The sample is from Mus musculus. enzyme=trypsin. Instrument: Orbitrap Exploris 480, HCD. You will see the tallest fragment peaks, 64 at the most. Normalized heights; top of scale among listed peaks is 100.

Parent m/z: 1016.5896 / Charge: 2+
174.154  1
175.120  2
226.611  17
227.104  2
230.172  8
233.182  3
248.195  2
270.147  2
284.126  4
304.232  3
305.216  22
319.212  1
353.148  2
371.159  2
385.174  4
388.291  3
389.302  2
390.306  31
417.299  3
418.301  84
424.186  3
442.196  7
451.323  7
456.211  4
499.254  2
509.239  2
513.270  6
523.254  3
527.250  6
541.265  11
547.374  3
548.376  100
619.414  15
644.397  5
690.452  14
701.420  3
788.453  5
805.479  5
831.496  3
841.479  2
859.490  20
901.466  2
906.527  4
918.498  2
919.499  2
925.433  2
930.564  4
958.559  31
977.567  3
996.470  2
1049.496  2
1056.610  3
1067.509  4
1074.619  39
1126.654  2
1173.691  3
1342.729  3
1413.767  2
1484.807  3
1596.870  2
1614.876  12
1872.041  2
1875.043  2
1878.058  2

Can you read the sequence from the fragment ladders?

Precursor m/z 1016.5896 at 2+ works out to 2031.165 Da neutral mass.

y series, read from the C-terminus, starting from water plus a proton (19.018):
y1 451.323: +432.305 = K(+304.21)
y2 548.376: +97.053 = P
y3 619.414: +71.038 = A
y4 690.452: +71.038 = A
y5 805.479: +115.027 = D
y6 906.527: +101.048 = T
y7 977.567: +71.040 = A
y8 1074.619: +97.052 = P
y9 1173.691: +99.072 = V
y? 1614.876: +441.185 = a gap (residues unknown)
Subtract the last y ion from the whole peptide (MH+): 417.30 = L/I with the terminal +304.21

b ions in order from the N-terminus, measured from a proton (1.007):
b1 418.301: +417.294 = L/I with the terminal +304.21
b3 644.397: +226.096 = a gap (could be E + P, in either order)
b4 701.420: +57.023 = G
b5 788.453: +87.033 = S
b6 859.490: +71.037 = A
b7 958.559: +99.069 = V
b9 1126.654: +168.095 = a gap (could be A + P, in either order)
b11 1342.729: +216.075 = a gap (could be C + L/I, or D + T, or E + S, in either order)
b12 1413.767: +71.038 = A
b13 1484.807: +71.040 = A
From the last b ion to the whole peptide (MH+ - H2O): 529.35 = a gap (could be K(+304.21) + P, in either order)

Partial sequence: (tmtpro)-L<gap 226.096>GSAVPATDAAPK(tmtpro). Read L as L or I.

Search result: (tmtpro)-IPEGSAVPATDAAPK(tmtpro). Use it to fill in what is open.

226.096: PE, 226.095 by calculation
The peptide's calculated mass is 2031.150 Da.

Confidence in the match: 99%
Fragment annotation: [(451.323, "y1"), (548.376, "y2"), (619.414, "y3"), (690.452, "y4"), (805.479, "y5"), (906.527, "y6"), (977.567, "y7"), (1074.619, "y8"), (1173.691, "y9"), (1614.876, "y14"), (418.301, "b1"), (644.397, "b3"), (701.420, "b4"), (788.453, "b5"), (859.490, "b6"), (958.559, "b7"), (1126.654, "b9"), (1342.729, "b11"), (1413.767, "b12"), (1484.807, "b13"), (1056.610, "y8-H2O"), (1596.870, "y14-H2O"), (841.479, "b6-H2O"), (390.306, "a1"), (831.496, "a6"), (930.564, "a7"), (227.104, "PE internal"), (270.147, "PAT internal"), (284.126, "PEG internal"), (371.159, "PEGS internal"), (385.174, "PATD internal"), (442.196, "PEGSA internal"), (456.211, "PATDA internal"), (527.250, "PATDAA internal"), (541.265, "PEGSAV internal"), (305.216, "cleaved tag")]